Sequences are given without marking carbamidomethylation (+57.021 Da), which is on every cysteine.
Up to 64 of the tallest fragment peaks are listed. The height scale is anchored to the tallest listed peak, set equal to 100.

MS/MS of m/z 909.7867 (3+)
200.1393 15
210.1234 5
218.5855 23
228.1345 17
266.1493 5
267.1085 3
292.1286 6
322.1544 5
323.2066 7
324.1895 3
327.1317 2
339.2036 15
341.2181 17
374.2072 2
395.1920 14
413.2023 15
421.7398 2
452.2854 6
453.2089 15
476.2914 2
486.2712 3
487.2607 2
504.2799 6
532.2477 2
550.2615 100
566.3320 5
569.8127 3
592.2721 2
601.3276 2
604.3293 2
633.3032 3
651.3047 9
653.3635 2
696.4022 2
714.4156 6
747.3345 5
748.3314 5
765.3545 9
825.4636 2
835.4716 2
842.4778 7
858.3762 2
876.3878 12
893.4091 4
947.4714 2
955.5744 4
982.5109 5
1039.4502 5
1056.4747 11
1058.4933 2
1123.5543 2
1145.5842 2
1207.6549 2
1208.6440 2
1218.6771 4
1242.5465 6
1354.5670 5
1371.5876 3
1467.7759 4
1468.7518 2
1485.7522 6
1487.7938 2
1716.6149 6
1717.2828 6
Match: QVIYPIQLNSSIEWYQNTPPAEH [high, 99%]
Error: +1.6 ppm | Matched intensity: 79% | Precursor neutral mass: 2726.338 Da | Order not fixed by the main ion series: Q1-V2, N9-I12, P20-H23
Ion assignments: 453.2089 [y4]; 550.2615 [y5]; 651.3047 [y6]; 765.3545 [y7]; 893.4091 [y8]; 1056.4747 [y9]; 1242.5465 [y10]; 1371.5876 [y11]; 228.1345 [b2]; 341.2181 [b3]; 504.2799 [b4]; 601.3276 [b5]; 714.4156 [b6]; 842.4778 [b7]; 955.5744 [b8]; 267.1085 [y2-H2O]; 532.2477 [y5-H2O]; 633.3032 [y6-H2O]; 747.3345 [y7-H2O]; 748.3314 [y7-NH3]; 876.3878 [y8-NH3]; 1039.4502 [y9-NH3]; 1354.5670 [y11-NH3]; 210.1234 [b2-H2O]; 323.2066 [b3-H2O]; 324.1895 [b3-NH3]; 486.2712 [b4-H2O]; 487.2607 [b4-NH3]; 696.4022 [b6-H2O]; 825.4636 [b7-NH3]; 1467.7759 [b13-H2O]; 1468.7518 [b13-NH3]; 200.1393 [a2]; 266.1493 [internal PPA]; 292.1286 [internal YQ]; 339.2036 [internal PIQ]; 374.2072 [internal IYP]; 395.1920 [internal PPAE]; 452.2854 [internal PIQL]; 566.3320 [internal PIQLN]; 592.2721 [internal IEWY]; 653.3635 [internal PIQLNS]

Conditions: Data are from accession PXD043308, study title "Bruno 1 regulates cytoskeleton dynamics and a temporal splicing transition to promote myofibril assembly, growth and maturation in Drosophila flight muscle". The sample was prepared from Drosophila melanogaster. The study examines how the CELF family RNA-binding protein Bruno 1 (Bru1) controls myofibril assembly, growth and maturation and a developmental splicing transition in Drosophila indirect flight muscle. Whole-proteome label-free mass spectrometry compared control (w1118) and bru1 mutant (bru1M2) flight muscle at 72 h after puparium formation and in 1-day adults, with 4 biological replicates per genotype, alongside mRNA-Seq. Experimental condition: material: flight muscle. The protein sample was treated with trypsin for digestion. Spectra from Q Exactive HF, fragmentation method HCD.